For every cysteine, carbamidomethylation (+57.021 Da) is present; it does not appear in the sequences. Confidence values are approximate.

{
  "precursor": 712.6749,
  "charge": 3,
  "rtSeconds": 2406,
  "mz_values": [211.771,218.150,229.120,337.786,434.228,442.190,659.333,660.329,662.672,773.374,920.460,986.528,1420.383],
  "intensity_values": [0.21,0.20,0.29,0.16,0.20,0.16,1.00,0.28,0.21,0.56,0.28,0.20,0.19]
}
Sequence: LDVTDKDAGEATFNPQTDAK (0.90)
Monoisotopic mass: 2135.0019 Da; Mass error: +0.5 ppm; Cleavages seen: 6 of 19; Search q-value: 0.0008; Species: Alcaligenes xylosoxydans; Precursor neutral mass: 2135.003 Da; Order not fixed by the main ion series: L1-D2, V3-T12, P15-Q16, T17-D18, A19-K20
Interpreted peaks: y2 = 218.150, y4 = 434.228, y6 = 659.333, y7 = 773.374, y8 = 920.460, b2 = 229.120

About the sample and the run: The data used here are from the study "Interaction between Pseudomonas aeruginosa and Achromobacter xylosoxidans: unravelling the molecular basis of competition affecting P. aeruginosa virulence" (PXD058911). The study's record names Pseudomonas aeruginosa and Achromobacter xylosoxidans. Digestion enzyme: trypsin. The instrument in this experiment was Q Exactive HF.